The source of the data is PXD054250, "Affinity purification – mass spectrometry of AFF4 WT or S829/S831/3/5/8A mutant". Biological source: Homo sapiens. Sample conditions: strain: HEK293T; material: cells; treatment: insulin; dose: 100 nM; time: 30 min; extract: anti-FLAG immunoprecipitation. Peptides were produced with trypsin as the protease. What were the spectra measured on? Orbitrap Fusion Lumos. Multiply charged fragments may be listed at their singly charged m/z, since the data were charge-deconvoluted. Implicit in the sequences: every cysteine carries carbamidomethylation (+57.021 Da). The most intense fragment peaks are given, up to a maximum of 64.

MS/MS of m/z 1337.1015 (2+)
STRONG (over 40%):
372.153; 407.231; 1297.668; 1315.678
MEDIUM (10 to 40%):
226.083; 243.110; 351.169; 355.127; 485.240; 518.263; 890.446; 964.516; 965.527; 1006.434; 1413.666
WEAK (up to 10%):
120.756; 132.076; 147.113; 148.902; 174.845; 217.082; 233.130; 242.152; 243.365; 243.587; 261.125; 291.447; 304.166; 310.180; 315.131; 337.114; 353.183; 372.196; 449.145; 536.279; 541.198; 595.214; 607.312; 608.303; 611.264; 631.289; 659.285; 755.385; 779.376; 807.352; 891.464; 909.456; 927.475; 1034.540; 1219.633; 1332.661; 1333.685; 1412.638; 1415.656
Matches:
1) NQEIQQGEDAFPPSS(ph)PLFAEPYK selected as M+1 [0.70]
2) NQEIQQGEDAFPPS(ph)SPLFAEPYK selected as M+1 [0.15]
Localization is not certain.
Peak annotations for the leading candidate:
147.113,y1+
226.083,b2-NH3+
243.110,b2+
310.180,y2+
315.131,QGE internal
355.127,b3-NH3+
372.153,b3+
407.231,y3+
449.145,PPSS(ph) internal
485.240,b4+
518.263,y4-H2O+
536.279,y4+
607.312,y5+
659.285,PPSS(ph)PL internal
964.516,y8+
965.527,y8+ M+1
1412.638,y12+